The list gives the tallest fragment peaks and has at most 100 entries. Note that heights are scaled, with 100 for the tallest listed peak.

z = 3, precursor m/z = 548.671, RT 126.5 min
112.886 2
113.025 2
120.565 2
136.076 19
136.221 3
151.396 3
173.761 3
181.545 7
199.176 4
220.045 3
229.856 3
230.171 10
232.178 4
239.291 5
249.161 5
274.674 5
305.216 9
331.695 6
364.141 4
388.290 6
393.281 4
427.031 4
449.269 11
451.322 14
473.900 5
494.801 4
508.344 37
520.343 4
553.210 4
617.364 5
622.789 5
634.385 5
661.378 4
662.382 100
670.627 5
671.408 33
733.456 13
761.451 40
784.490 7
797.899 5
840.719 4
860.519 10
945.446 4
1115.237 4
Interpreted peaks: 451.322 y1 | 508.344 y2 | 671.408 y3 | 784.490 y4 | 449.269 b2 | 662.382 b4 | 761.451 b5 | 860.519 b6 | 520.343 a3 | 634.385 a4 | 733.456 a5 | 136.076 imm. Y | 305.216 cleaved tag
Proposed sequence: (+304.21)-GSVNVVIYGK(+304.21) (99%)
Molecular formula: C63[13C]14H128N14[15N]4O20
Theoretical neutral mass: 1642.9903 Da
Matched intensity: 69%
Protein match: Rap guanine nucleotide exchange factor 4 (Rapgef4, Q9EQZ6)

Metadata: The biological material was derived from Mus musculus. The study asks whether chronic fluoxetine treatment in young adulthood changes the synaptic proteome of the cerebral cortex in the Ts65Dn Down syndrome mouse model compared with euploid littermates. Male trisomic and euploid mice received fluoxetine or water from 28 to 88 days of age (4 per group), and synaptic fractions were compared by multiplexed quantitative proteomics. Experimental condition: strain: Ts65Dn x B6C3F1 offspring; material: cerebral cortex synaptic fraction; extract: Triton-insoluble synaptic fraction. enzyme=trypsin. Tandem mass spectra were obtained on Orbitrap Fusion.